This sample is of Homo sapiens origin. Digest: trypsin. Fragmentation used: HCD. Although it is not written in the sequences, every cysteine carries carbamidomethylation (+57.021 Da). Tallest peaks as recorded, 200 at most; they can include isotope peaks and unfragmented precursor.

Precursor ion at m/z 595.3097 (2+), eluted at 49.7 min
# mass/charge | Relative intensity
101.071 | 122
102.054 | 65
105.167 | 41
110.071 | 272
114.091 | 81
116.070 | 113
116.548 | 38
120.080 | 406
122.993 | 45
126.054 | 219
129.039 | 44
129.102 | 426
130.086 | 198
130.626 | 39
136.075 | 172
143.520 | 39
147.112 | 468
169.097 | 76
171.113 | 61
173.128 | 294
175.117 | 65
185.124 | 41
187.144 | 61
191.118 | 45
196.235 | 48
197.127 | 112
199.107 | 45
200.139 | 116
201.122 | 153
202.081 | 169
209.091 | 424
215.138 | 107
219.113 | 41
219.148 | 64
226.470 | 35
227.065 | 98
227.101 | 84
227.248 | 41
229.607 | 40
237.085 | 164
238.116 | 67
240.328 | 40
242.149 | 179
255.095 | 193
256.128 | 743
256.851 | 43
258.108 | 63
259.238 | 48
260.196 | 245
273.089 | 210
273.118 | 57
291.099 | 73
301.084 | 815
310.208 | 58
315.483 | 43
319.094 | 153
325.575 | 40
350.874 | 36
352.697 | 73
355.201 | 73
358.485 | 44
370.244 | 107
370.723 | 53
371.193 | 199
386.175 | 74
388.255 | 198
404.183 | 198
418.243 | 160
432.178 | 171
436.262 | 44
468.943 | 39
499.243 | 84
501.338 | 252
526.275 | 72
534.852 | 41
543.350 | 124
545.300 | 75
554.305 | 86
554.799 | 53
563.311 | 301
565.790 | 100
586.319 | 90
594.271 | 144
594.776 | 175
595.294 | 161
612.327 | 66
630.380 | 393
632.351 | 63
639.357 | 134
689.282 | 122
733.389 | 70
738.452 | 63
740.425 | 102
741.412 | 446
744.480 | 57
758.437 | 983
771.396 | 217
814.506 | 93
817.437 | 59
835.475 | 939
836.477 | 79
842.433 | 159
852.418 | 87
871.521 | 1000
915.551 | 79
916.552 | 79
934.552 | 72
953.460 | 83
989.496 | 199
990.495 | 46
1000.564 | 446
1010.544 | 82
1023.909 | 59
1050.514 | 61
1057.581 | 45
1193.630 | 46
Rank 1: (ac)-M(ox)EIQEIQLK - 0.50; (ac)-M(ox)ELQEIQLK - 0.50
The sequence fits with Ile and with Leu.
Ion assignments (first sequence): 101.071 imm(Q), 102.054 imm(E), 129.102 y1-H2O, 130.086 y1-NH3, 147.112 y1, 255.095 b2-CH4SO, 260.196 y2, 291.099 a2, 301.084 b2-H2O, 319.094 b2, 370.244 y3-H2O, 371.193 internal-EIQ, 388.255 y3, 404.183 a3, 432.178 b3, 436.262 y7 2+, 501.338 y4, 563.311 parent-CH4SO 2+, 630.380 y5, 689.282 b5, 740.425 y6-H2O, 741.412 y6-NH3, 758.437 y6, 871.521 y7, 1000.564 y8